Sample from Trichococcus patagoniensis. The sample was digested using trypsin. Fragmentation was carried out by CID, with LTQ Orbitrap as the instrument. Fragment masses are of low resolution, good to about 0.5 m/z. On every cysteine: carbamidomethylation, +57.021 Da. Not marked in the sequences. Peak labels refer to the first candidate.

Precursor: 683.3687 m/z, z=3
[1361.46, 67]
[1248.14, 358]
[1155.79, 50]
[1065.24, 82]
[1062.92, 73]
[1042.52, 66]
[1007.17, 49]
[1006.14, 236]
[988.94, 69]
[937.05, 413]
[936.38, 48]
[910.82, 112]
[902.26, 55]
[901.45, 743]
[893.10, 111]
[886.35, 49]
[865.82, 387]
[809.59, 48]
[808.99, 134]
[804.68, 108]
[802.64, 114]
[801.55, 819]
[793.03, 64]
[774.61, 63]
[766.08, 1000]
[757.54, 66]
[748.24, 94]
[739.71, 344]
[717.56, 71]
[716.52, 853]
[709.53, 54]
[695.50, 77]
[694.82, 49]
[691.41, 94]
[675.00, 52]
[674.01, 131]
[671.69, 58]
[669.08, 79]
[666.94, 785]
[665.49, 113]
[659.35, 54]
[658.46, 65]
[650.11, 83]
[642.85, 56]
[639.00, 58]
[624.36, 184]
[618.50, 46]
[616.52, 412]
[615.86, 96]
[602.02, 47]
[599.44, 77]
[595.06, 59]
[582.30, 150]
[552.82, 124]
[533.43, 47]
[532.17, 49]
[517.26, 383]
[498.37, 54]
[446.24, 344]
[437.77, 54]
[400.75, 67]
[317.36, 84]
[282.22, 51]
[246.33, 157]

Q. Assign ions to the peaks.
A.
446.24: y4
517.26: y5
642.85: y13^2+
691.41: y14^2+
748.24: y15^2+
804.68: y16^2+
886.35: y17^2+
552.82: b4
666.94: b5
893.10: b7
1006.14: b8
532.17: b9^2+
1248.14: b11
624.36: b11^2+
1361.46: b12
716.52: b13^2+
766.08: b14^2+
801.55: b15^2+
937.05: b18^2+
669.08: y7-H2O
650.11: b5-NH3
639.00: a5
615.86: y6 or b11-H2O^2+
1007.17: b8 isotope

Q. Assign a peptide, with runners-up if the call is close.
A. {"YLYLNPEIGGQIAVAEAAR": "99%"}

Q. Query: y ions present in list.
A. y4, y5, y13, y14, y15, y16 and y17.

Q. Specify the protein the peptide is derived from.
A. Phosphoribosylformylglycinamidine synthase subunit PurL (purL, A0A2T5IIH5), residues 470 to 488.

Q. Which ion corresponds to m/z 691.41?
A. What appears at m/z 691.41 is y14^2+, namely the last 14 residues (PEIGGQIAVAEAAR), charge 2+.

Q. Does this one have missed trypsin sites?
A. None were missed.